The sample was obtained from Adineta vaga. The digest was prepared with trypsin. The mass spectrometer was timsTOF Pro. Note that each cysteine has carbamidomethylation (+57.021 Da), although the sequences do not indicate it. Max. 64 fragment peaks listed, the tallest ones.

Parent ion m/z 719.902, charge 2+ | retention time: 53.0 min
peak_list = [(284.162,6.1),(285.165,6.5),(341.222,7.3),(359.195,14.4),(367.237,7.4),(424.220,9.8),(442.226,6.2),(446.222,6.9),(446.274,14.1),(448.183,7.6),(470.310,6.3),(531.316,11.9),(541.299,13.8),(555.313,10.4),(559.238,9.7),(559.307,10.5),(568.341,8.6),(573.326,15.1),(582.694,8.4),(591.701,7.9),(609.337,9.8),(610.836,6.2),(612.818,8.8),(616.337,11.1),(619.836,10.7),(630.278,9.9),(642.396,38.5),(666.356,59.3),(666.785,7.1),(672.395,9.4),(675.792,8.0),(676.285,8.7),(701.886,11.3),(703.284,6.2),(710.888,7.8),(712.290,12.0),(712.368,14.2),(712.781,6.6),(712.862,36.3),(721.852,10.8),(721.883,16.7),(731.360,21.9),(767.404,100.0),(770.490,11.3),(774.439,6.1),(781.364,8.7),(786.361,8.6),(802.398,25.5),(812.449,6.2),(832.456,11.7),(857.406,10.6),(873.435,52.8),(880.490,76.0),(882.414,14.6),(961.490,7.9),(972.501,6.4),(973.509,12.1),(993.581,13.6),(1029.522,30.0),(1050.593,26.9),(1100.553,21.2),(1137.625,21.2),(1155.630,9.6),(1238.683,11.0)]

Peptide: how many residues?
Its length is 14 residues.

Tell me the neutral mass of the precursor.
1437.789 Da, calculated as (m/z − 1.00728) × 2.

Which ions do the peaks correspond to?
446.274 y4
609.337 y5
666.356 y6
767.404 y7
880.490 y8
993.581 y9
1050.593 y10
1137.625 y11
1238.683 y12
619.836 y12++
446.222 b5
559.307 b6
672.395 b7
610.836 y12-H2O++
284.162 b3-H2O
541.299 b6-H2O
812.449 b9-H2O
531.316 a6
710.888 prec-H2O++
359.195 internal TSGL

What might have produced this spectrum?
* VTTSGLLTGYVATR (0.99)

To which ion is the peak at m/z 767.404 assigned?
m/z 767.404 represents y7, namely the last 7 residues (TGYVATR), charge 1+.

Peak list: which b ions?
b5, b6 and b7.

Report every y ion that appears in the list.
y4, y5, y6, y7, y8, y9, y10, y11 and y12.

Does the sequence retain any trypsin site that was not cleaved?
It has none.